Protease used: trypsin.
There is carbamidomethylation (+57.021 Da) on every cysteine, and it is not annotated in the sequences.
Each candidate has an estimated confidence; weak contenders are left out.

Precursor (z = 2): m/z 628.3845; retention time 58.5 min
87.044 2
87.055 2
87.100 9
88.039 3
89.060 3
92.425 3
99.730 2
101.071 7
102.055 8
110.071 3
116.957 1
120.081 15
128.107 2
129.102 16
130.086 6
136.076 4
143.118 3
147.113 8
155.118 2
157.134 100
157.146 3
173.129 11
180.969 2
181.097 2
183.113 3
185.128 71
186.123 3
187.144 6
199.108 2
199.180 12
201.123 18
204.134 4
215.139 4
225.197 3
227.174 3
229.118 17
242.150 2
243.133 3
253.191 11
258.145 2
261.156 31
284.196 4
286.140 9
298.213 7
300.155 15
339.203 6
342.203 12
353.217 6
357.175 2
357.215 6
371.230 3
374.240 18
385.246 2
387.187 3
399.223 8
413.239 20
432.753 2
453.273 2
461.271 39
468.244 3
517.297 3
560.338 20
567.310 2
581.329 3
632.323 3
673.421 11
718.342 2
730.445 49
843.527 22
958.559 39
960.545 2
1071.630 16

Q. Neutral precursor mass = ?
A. The m/z less the proton mass (1.00728), all multiplied by 2, is 1254.754 Da.

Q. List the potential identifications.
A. ALIDLGLVSIGGK - very strong

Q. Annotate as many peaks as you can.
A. 157.134 -> a2, 185.128 -> b2, 730.445 -> y8, 461.271 -> y5, 958.559 -> y10, 261.156 -> y3, 843.527 -> y9, 560.338 -> y6, 413.239 -> b4, 201.123 -> internal SI, 374.240 -> y4, 229.118 -> internal ID, 129.102 -> y1-H2O, 1071.630 -> y11, 342.203 -> internal LID, 199.180 -> internal LI-CO, 173.129 -> internal SI-CO, 673.421 -> y7, 286.140 -> internal DLG, 147.113 -> y1, 399.223 -> internal IDLG, 298.213 -> b3, 357.215 -> y4-NH3, 130.086 -> y1-NH3, 284.196 -> internal LGL, 204.134 -> y2, 227.174 -> internal LI, 183.113 -> internal SI-H2O, 186.123 -> y2-H2O, 88.039 -> imm D, 258.145 -> internal SIG, 385.246 -> a4

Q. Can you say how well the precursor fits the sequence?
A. m/z calculated: 628.3846. Resulting error: -0.2 ppm.